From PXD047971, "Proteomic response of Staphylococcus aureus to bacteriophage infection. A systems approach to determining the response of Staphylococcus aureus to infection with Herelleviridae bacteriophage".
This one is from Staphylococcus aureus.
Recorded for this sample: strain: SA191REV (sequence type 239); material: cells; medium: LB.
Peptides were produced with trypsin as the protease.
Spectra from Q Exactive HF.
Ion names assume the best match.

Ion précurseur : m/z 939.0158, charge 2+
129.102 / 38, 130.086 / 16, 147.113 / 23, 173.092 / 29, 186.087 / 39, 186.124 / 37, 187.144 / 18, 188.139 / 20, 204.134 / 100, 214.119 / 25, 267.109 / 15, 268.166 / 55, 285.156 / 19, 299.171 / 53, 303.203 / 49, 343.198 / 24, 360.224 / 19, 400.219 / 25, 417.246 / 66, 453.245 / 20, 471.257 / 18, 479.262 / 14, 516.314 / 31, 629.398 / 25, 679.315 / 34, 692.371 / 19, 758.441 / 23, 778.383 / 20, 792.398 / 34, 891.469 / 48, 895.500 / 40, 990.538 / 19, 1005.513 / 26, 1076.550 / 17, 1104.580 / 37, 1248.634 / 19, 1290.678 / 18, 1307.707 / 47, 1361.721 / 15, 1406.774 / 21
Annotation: 129.102 [y1-H2O+], 130.086 [y1-NH3+], 147.113 [y1+], 173.092 [b2+], 186.087 [int(GQ)], 186.124 [y2-H2O+], 204.134 [y2+], 214.119 [int(VN)], 267.109 [int(HE)], 268.166 [b3-H2O+], 285.156 [int(GQV)], 299.171 [int(IGQ)], 303.203 [y3+], 343.198 [b4+], 400.219 [y4-NH3+], 417.246 [y4+], 453.245 [b5-H2O+], 471.257 [b5+], 479.262 [int(HELV)], 516.314 [y5+], 629.398 [y6+], 758.441 [y7+], 895.500 [y8+], 1248.634 [b12+], 1290.678 [y12-NH3+], 1307.707 [y12+], 1361.721 [b13+], 1406.774 [y13+]
Candidates, best first:
1) ATIGQVGNLQHELVNVGK, high, 99%
Chemical formula: C81H137N25O26 | Monoisotopic mass: 1876.0167 Da | Error: +0.2 ppm | Matched intensity: 74% | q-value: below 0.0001 | Protein's organism: Staphylococcus aureus | Residues the ladder does not order: A1-T2, I3-G4, G7-Q10